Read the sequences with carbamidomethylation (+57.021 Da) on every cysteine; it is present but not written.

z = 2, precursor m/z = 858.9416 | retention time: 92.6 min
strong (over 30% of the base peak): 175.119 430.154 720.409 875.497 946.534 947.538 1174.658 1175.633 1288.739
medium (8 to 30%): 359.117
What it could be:
#1 DADGAIDIAGVSATTLAR (prob. 0.90)
PTMs: none
Share of listed intensity explained: 71%
Bond coverage: 6 of 17
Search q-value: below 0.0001
Neutral mass: 1715.869 Da
Labelled peaks:
947.538 y10+i
946.534 y10
875.497 y9
430.154 b5
1174.658 y12
175.119 y1
359.117 b4

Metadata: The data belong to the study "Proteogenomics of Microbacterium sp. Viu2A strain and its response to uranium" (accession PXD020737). Biological source: Microbacterium sp. The sample: strain: Viu2A. The sample was digested using trypsin. Measured on Q Exactive HF.